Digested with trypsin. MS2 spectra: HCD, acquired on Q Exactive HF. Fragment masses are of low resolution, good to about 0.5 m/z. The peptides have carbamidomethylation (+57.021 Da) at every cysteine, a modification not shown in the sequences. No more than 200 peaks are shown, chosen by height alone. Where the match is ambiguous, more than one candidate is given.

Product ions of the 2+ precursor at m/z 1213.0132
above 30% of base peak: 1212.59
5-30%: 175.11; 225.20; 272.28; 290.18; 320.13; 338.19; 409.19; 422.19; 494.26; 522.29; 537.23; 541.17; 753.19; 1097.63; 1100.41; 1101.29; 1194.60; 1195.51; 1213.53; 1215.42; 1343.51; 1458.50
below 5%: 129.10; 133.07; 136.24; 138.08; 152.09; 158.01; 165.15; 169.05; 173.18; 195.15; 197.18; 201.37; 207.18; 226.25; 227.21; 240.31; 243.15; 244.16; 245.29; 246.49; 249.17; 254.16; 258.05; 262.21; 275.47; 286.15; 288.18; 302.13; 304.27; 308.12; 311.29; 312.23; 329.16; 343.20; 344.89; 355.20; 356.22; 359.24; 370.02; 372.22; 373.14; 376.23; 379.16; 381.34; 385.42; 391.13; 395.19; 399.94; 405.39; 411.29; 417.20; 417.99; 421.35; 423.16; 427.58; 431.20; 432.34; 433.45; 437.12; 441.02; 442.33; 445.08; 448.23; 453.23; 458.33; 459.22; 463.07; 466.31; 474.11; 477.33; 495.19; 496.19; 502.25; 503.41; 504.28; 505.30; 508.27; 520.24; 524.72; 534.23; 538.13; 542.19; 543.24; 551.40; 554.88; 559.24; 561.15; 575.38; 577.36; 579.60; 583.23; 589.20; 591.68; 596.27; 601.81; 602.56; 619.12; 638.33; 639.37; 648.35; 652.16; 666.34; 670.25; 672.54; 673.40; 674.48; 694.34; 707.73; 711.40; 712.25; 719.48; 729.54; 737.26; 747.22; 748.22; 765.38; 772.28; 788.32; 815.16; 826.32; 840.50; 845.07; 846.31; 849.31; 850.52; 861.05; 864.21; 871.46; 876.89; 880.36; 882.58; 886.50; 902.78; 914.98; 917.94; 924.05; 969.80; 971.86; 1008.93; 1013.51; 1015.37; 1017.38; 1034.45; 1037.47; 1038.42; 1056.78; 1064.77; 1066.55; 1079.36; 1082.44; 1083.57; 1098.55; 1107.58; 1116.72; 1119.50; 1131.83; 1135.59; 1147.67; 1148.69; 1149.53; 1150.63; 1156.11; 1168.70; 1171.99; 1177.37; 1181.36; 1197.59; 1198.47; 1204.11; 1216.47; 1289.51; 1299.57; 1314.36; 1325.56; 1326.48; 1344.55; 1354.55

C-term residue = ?
R = arginine.

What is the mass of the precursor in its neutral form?
That works out to 2424.012 Da: (m/z − 1.00728) × 2.

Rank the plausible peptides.
HSLALGSATEDKDSMETDDCSR (prob. 0.99)

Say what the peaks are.
422.19 is y3, 1100.41 is y9, 409.19 is b4, 225.20 is b2, 1343.51 is y11, 537.23 is y4, 338.19 is b3, 753.19 is y6, 494.26 is a5, 175.11 is y1, 522.29 is b5, 1101.29 is y9 13C, 1215.42 is y10, 320.13 is b3-18, 1458.50 is y12, 391.13 is b4-18, 244.16 is y2-18, 1204.11 is p-18^2, 538.13 is y4 13C, 652.16 is y5, 845.07 is y14^2, 1325.56 is b13, 197.18 is a2, 262.21 is y2, 504.28 is b5-18, 1344.55 is y11 13C, 737.26 is b8, 648.35 is b7-18, 1216.47 is y10 13C, 638.33 is a7, 551.40 is a6, 207.18 is b2-18, 666.34 is b7, 423.16 is y3 13C, 505.30 is b5-18 13C, 1326.48 is b13 13C

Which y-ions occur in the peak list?
y1, y2, y3, y4, y5, y6, y9, y10, y11, y12 and y14.